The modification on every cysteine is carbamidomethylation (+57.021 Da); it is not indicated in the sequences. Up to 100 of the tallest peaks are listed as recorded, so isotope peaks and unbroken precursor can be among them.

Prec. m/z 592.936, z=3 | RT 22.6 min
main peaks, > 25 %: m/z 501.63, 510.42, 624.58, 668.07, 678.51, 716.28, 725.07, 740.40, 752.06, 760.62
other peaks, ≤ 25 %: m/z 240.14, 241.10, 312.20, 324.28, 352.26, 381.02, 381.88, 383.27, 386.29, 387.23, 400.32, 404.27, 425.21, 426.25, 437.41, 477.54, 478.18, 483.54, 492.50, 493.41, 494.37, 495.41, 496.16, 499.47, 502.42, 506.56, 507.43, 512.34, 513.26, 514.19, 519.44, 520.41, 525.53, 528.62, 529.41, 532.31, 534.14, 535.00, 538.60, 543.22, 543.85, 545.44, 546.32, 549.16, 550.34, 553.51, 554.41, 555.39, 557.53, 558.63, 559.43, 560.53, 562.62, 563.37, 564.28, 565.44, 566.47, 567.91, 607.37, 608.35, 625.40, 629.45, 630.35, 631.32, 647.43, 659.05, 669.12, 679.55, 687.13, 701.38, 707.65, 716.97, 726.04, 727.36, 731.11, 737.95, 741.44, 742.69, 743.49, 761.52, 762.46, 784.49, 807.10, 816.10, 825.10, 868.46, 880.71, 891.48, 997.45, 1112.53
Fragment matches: 404.27 y3 +QEK | 519.44 y4 +D | 647.43 y5 +K | 324.28 y5++ | 762.46 y6 +D | 381.88 y6++ | 891.48 y7 +E | 510.42 y8++ +Q | 567.91 y9++ +D | 624.58 y10++ +L | 668.07 y11++ +S | 725.07 y12++ +N | 760.62 y13++ +A | 825.10 y14++ +E | 387.23 y3-NH3 | 240.14 b2-H2O | 241.10 b2-NH3 | 425.21 b4-H2O | 499.47 b9-H2O++ | 678.51 b12-H2O++ | 816.10 b14++ or y14-H2O++
Proposed peptides:
* QEANSLDQEDKDQEK (confident)
Formula: C70H113N21O33
Calculated monoisotopic mass: 1775.7810 Da
Matched intensity: 40%
Protein: DUF31 domain-containing protein (mhp367, Q600T7)

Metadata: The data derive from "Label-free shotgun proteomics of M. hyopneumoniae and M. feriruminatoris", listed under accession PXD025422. Species listed for the study: Mesomycoplasma hyopneumoniae 232 and Mycoplasma feriruminatoris. Conditions of this sample: strain: 232; material: cells; medium: Hayflick medium without glucose with 0.5% sodium pyruvate; time: 48 h growth. Proteins were cut into peptides with trypsin. MS instrument: LTQ Orbitrap Velos | fragmentation: CID. Fragment masses are of low resolution, good to about 0.5 m/z.